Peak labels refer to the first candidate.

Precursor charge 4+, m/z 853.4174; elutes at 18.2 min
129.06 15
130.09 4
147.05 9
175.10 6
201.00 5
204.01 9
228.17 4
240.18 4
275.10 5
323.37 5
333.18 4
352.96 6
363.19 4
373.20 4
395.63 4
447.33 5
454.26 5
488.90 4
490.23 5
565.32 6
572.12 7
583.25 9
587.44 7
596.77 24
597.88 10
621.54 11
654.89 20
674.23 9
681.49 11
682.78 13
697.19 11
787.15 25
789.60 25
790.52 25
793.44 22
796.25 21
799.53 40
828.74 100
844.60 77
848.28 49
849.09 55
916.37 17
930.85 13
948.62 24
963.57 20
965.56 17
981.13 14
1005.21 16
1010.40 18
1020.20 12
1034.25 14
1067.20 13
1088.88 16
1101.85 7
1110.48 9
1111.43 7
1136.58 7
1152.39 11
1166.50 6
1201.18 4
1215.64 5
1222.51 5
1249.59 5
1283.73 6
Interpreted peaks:
  844.60 b17²⁺
  849.09 prec-H2O⁴⁺
  789.60 y8
  596.77 b12²⁺
  793.44 b8
  963.57 y10
  1010.40 y31³⁺
  965.56 b30³⁺
  129.06 y1-H2O
  682.78 b20³⁺
  674.23 b14²⁺
  147.05 y1
  583.25 b6
  204.01 y2
  1110.48 y23²⁺
  565.32 b6-H2O
  454.26 b5
  1222.51 y13
  323.37 y6²⁺
  1215.64 b25-H2O²⁺
  333.18 y3
Shortlist:
* TGSHAEPLARGDPGDQVKVEGSSTASSGSQLAEGK (confidence 0.99)
Monoisotopic mass: 3409.6346 Da
Precursor error: +1.7 ppm
Explained intensity: 38%
Bonds covered: 16 of 34
Order not shown by the fragments: T1-H4, P7-L8, A9-D12, P13-G14, D15-V17, K18-E20, G21-S22, S23-A25, G28-S29, L31-A32

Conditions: Biological source: Mus musculus. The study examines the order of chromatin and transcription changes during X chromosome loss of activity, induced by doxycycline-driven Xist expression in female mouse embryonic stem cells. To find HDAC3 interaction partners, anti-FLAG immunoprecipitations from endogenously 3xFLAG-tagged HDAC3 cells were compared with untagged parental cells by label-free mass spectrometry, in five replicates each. Sample details: strain: TX1072 female embryonic stem cell line or derived clone; material: embryonic stem cell nuclear extract; extract: anti-FLAG immunoprecipitation, on-bead digest. The protease used was trypsin. MS/MS on Orbitrap Fusion, fragmentation by HCD. Low-resolution MS/MS; allow 0.5 m/z on fragment masses.